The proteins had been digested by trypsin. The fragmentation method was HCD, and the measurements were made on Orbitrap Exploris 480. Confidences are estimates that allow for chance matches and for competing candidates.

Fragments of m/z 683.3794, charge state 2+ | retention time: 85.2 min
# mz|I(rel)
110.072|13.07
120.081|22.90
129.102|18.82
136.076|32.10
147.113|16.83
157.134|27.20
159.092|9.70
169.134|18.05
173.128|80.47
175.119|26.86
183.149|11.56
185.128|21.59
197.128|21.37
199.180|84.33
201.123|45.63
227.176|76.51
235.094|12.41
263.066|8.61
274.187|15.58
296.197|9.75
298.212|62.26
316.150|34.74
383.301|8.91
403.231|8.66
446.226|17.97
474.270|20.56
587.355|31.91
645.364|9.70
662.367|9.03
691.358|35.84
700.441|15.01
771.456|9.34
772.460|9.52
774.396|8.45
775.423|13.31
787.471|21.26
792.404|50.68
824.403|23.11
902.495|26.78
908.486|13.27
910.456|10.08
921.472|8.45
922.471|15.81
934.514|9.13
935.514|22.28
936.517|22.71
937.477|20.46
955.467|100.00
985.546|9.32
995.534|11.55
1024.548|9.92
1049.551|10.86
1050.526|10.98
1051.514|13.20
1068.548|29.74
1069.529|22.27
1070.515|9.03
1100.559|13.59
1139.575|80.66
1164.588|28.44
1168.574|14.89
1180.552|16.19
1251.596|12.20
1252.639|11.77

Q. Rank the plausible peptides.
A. LLAIYTGGTIGMR
Confidence: very strong
Lower-ranked matches: none in contention

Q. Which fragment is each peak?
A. y9 (955.467); a2 (199.180); b2 (227.176); b3 (298.212); y8 (792.404); y7 (691.358); Imm-Y (136.076); y10 (1068.548); LA-CO internal (157.134); y1 (175.119); LA internal (185.128); y8-H2O (774.396)
Probable co-eluting peptide: SLDM[Oxidation]DSIIAEVR/2 at m/z 682.84, with b2 (201.123); y2 (274.187); b3 (316.150); y3 (403.231); y4 (474.270); y5 (587.355); y6 (700.441); y7 (787.471); y8 (902.495)